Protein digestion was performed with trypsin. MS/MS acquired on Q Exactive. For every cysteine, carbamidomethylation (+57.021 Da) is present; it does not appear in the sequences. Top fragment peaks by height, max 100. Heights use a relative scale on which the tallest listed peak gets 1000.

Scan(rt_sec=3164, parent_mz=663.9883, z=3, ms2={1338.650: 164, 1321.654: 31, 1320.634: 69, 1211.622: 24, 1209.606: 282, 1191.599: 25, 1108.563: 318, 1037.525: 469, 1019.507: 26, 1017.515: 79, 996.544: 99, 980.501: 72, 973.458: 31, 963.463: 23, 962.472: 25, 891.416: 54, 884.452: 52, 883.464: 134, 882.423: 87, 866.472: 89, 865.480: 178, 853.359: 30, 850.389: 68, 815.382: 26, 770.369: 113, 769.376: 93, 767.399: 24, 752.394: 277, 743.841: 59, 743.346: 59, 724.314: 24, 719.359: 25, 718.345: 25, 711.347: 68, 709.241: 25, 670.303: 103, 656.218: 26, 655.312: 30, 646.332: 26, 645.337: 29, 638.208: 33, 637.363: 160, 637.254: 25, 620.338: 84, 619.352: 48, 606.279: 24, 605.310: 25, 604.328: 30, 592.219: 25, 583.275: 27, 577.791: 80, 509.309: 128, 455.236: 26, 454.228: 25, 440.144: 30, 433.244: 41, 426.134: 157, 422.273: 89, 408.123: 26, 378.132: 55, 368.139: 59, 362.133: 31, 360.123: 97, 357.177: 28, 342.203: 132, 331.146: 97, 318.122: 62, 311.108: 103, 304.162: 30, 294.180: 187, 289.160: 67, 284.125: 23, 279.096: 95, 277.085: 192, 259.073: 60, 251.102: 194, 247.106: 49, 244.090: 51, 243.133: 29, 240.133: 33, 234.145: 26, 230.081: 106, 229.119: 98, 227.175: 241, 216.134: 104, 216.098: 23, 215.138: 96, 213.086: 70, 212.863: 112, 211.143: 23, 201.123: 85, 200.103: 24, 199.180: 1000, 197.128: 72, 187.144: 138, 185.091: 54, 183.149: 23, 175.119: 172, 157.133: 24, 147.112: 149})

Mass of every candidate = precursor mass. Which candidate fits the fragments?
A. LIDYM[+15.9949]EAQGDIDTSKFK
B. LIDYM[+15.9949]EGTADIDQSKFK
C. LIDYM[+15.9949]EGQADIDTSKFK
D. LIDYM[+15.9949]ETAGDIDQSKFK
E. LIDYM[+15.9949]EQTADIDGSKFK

LIDYM[+15.9949]ETAGDIDQSKFK, candidate D. Per candidate, the matched b and y ions number 10 for A, 15 for B, 10 for C, 17 for D and 12 for E.

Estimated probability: 0.99
Fragment assignments: 199.180 a2, 1037.525 y9, 1108.563 y10, 1209.606 y11, 752.394 y6, 227.175 b2, 251.102 DY-CO internal, 277.085 M[+15.9949]E internal, 294.180 y2, 865.480 y7, 1338.650 y12, 637.363 y5, 426.134 DYM[+15.9949] internal, 147.112 y1, 342.203 b3, 509.309 y4, 216.134 SK internal, 311.108 YM[+15.9949] internal, 229.119 ID internal, 360.123 M[+15.9949]ET-H2O internal, 279.096 DY internal, 422.273 y3, 201.123 ID-CO internal, 620.338 y5-NH3, 980.501 y8, 1320.634 y12-H2O, 711.347 y13-CH4SO(2+), 259.073 M[+15.9949]E-H2O internal, 743.346 y13(2+), 378.132 M[+15.9949]ET internal, 619.352 y5-H2O, 433.244 y7(2+), 440.144 YM[+15.9949]E internal, 357.177 IDQ internal, 1019.507 y9-H2O, 605.310 y11(2+), 1191.599 y11-H2O, 963.463 y8-NH3, 216.098 QS internal